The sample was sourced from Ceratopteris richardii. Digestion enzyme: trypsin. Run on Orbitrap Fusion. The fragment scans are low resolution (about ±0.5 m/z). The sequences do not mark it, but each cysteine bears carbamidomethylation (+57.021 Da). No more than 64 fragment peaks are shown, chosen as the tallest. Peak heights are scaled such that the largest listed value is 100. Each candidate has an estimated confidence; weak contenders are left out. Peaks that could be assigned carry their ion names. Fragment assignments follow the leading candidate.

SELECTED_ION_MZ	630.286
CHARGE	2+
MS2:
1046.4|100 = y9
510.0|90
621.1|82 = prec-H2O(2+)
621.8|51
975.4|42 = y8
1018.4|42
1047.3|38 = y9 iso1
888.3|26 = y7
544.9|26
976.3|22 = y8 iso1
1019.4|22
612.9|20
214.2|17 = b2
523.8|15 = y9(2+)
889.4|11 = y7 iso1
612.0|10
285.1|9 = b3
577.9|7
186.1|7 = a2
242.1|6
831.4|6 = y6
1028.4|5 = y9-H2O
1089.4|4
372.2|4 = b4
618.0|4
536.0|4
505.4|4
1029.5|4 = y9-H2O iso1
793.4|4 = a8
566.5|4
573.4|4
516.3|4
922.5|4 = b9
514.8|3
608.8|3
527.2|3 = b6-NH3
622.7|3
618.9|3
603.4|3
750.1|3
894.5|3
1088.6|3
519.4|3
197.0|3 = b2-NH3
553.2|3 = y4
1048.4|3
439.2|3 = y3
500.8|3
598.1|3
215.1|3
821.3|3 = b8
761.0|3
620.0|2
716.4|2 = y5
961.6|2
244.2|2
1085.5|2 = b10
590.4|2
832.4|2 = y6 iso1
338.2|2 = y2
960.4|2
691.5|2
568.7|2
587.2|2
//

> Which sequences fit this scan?
NVASGDYNTYR 0.99

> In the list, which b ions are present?
b2, b3, b4, b8, b9 and b10.